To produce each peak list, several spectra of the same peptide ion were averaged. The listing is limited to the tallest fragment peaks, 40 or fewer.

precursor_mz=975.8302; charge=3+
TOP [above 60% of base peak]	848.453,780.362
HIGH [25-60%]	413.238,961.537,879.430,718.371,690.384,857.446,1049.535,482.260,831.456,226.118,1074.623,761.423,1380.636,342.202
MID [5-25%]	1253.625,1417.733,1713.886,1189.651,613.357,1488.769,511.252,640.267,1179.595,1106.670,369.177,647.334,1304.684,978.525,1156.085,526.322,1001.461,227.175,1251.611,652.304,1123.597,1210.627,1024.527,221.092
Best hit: IIDALSPQGEVSPQAN[+0.9840]N[+0.9840]DLLSAGMELLK [0.99]
PTMs: deamidation on N16 and deamidation on N17; Monoisotopic mass: 2924.4689 Da; Bonds covered: 15 of 27; Stretches of unproven order: P7-E10, P13-N16, G23-K28
Fragment annotation: int PQ at 226.118, b2 at 227.175, b3 at 342.202, b4 at 413.238, int PQGEV at 511.252, b5 at 526.322, b6 at 613.357, y6 at 690.384, y7 at 761.423, y8 at 848.453, y9 at 961.537, b10 at 1024.527, y10 at 1074.623, b11 at 1123.597, y11 at 1189.651, b12 at 1210.627, y12 at 1304.684, b14-H2O at 1417.733, b15-H2O at 1488.769

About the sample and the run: The sample derives from Escherichia coli. Fragmentation was done with HCD.